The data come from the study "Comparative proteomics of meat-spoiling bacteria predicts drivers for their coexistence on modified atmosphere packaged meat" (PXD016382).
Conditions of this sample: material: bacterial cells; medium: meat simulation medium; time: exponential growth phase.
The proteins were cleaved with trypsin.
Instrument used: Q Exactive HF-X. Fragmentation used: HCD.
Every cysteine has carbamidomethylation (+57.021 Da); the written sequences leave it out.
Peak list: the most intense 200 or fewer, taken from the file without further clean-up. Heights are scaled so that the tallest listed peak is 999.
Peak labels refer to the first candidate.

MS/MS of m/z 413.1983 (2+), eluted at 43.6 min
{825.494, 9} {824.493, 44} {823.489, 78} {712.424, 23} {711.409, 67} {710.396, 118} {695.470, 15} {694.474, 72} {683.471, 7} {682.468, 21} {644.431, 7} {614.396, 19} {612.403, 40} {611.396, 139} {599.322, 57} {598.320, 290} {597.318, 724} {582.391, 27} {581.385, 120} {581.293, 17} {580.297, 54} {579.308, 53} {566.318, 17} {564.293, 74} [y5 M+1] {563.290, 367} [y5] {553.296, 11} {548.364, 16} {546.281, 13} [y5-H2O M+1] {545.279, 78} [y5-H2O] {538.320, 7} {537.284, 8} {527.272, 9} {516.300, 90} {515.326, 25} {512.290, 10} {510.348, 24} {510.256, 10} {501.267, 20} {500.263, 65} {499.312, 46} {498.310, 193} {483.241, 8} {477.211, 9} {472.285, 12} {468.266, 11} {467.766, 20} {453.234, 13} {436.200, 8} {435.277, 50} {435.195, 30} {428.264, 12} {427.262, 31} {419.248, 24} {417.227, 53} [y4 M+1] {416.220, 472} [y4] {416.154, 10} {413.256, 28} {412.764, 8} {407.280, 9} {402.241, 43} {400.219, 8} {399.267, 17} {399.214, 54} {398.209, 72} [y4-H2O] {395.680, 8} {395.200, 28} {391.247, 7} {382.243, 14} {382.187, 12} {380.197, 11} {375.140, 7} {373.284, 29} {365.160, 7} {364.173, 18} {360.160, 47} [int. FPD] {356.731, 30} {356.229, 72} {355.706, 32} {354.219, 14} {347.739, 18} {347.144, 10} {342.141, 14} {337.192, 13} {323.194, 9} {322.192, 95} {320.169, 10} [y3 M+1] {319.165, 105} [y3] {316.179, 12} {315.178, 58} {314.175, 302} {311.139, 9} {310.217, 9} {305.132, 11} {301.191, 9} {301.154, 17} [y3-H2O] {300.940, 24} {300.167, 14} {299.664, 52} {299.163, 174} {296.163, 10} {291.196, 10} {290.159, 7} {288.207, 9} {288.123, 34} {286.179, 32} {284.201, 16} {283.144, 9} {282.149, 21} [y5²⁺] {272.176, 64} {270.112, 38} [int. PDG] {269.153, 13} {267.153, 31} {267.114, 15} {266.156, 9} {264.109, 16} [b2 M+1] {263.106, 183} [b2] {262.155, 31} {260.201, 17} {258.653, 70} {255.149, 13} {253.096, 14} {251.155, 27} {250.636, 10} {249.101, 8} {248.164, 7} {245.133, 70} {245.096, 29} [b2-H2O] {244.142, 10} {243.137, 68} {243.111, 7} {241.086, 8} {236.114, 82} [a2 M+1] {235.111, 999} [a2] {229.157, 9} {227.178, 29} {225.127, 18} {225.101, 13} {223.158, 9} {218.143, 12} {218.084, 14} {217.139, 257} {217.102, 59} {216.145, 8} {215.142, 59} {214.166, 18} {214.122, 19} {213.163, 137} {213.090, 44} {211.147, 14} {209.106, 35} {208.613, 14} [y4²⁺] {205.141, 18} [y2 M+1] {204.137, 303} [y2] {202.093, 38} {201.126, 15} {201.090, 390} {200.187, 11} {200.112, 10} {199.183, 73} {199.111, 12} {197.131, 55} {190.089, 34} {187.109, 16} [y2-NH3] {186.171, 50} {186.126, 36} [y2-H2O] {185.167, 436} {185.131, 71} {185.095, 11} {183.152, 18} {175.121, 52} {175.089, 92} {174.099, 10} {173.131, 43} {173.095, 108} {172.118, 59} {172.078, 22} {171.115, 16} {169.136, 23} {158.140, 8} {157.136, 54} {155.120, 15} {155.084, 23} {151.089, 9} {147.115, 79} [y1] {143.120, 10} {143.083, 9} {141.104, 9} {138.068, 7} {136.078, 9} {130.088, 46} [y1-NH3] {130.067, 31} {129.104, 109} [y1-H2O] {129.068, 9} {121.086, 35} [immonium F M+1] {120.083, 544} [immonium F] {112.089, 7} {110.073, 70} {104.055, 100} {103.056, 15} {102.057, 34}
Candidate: DFFPDGK - secure
Modifications: none
Chemical formula: C39H52N8O12
Theoretical neutral mass: 824.3705 Da
Backbone bonds with an ion: 5 of 6
Observed mass: 824.382 Da
Probable second peptide in the scan: VLAELLPTHSR/3 at m/z 412.58, with y1 175.121, b2 213.163, y2 262.155, b3 284.201, y3 399.214, y4 500.263, y5 597.318, y7 823.489